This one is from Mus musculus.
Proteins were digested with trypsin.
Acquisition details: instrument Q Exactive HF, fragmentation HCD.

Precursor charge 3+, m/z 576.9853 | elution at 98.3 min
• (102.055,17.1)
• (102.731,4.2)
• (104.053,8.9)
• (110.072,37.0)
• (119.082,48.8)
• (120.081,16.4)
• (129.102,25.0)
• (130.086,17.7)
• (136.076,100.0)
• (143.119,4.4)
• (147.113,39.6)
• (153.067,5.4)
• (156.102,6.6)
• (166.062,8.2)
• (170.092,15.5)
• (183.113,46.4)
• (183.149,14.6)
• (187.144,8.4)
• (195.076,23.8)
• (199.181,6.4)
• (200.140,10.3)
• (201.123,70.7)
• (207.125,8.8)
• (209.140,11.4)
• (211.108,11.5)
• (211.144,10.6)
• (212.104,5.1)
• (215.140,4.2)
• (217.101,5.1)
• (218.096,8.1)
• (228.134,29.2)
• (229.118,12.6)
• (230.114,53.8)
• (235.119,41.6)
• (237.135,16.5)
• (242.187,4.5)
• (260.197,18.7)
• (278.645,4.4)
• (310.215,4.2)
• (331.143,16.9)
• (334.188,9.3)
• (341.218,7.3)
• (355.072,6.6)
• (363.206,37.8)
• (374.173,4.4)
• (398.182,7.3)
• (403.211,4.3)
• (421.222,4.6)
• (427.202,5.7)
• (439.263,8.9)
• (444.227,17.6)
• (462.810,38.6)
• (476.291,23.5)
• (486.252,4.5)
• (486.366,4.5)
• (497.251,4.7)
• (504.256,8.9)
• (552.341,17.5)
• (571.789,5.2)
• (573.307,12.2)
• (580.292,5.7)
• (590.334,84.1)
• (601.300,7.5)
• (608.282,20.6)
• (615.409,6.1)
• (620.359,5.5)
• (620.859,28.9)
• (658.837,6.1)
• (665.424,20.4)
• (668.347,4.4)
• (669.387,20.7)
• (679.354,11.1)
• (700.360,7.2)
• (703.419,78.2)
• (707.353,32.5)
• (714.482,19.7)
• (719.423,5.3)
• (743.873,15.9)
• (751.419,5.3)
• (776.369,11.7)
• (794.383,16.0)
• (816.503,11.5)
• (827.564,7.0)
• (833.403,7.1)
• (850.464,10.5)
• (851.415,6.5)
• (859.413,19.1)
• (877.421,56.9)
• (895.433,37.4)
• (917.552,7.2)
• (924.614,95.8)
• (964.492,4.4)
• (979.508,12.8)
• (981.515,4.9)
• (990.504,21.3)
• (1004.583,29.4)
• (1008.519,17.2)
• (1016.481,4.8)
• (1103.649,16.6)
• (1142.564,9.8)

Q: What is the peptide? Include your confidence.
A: EVYPHVSTIINICLK
Confidence: 99%

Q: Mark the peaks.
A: y1 at 147.113, y2 at 260.197, y3 at 363.206, y4 at 476.291, y5 at 590.334, y6 at 703.419, y7 at 816.503, y8 at 917.552, y9 at 1004.583, y10 at 1103.649, y11(2+) at 620.859, y12(2+) at 669.387, b2 at 229.118, y1-H2O at 129.102, y1-NH3 at 130.086, y2-H2O at 242.187, y5-NH3 at 573.307, b2-H2O at 211.108, b3-H2O at 374.173, b5-H2O at 608.282, b6-H2O at 707.353, b7-H2O at 794.383, b8-H2O at 895.433, b9-H2O at 1008.519, a1 at 102.055, a2 at 201.123, internal TI-CO at 187.144, internal IN-CO at 200.140, internal PH-CO at 207.125, internal HV-CO at 209.140, internal TI at 215.140, internal IC at 217.101, internal IN at 228.134, internal PH at 235.119, internal HV at 237.135, internal NIC at 331.143, internal PHV at 334.188, internal IIN at 341.218, internal YPH at 398.182, internal PHVS at 421.222, internal INIC at 444.227, internal VYPH at 497.251, immonium H at 110.072, immonium Y at 136.076
Probable second peptide in the scan: NMSGSLYEMVSRVMK (3+, m/z 577.95): y5 at 620.359, y6 at 719.423, y7 at 850.464, y8 at 979.508, y9 at 1142.564